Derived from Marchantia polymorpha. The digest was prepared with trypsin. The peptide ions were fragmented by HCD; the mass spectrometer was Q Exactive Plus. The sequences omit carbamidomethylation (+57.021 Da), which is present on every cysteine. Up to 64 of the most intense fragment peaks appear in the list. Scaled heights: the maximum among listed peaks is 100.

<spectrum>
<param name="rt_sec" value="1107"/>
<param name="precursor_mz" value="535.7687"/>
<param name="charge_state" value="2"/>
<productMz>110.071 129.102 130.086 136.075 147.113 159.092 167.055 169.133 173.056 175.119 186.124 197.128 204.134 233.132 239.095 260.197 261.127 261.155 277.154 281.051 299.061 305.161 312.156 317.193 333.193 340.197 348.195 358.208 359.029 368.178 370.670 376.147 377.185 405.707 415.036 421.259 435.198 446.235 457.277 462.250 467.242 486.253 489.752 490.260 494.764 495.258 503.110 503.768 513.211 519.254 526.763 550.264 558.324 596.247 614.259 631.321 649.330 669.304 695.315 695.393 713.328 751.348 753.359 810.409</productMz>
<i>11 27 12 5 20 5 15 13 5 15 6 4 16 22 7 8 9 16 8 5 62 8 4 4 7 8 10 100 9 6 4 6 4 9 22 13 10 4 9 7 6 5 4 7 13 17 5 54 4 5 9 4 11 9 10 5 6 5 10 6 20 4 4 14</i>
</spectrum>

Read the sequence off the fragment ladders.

A precursor at m/z 535.7687 with charge 2+ means a neutral mass of 1069.523 Da.

From a start of water plus a proton (19.018), the y ions read from the C-terminal end:
y1 147.113: +128.095 = K
y2 204.134: +57.021 = G
y3 261.155: +57.021 = G
y4 358.208: +97.053 = P
y5 457.277: +99.069 = V
y6 558.324: +101.047 = T
y8 810.409: +252.085 = a gap that could be D + H
Subtracting the last y ion from MH+: 260.12 = a gap that could be L/I + M(+15.99), or P + Y

Start at 1.007 (a proton) and follow the b series from the N-terminus:
b2 261.127: +260.120 = a gap that could be L/I + M(+15.99), or P + Y
b4 513.211: +252.084 = a gap that could be D + H
b5 614.259: +101.048 = T
b6 713.328: +99.069 = V

The steps fix <gap 260.120><gap 252.084>TVPGGK, where a mass stands for residues that they leave open.

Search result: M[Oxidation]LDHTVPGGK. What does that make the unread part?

260.120 Da is M[Oxidation]L, whose residues add up to 260.119.
252.084 Da is DH, whose residues add up to 252.086.
Peptide mass: 1069.523 Da (calculated).

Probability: 99%
Fragment assignments: [(358.21, "y4"), (503.77, "prec-CH4SO++"), (129.10, "y1-H2O"), (233.13, "a2"), (147.11, "y1"), (713.33, "b6"), (204.13, "y2"), (261.16, "y3"), (810.41, "y8"), (130.09, "y1-NH3"), (110.07, "immonium H"), (558.32, "y6"), (695.32, "b6-H2O"), (348.20, "y7++"), (614.26, "b5"), (261.13, "b2"), (526.76, "prec-H2O++"), (596.25, "b5-H2O"), (405.71, "y8++"), (457.28, "y5"), (340.20, "y4-H2O"), (462.25, "y9++"), (186.12, "y2-H2O"), (649.33, "b6-CH4SO"), (513.21, "b4"), (312.16, "b3-CH4SO"), (197.13, "b2-CH4SO"), (550.26, "b5-CH4SO")]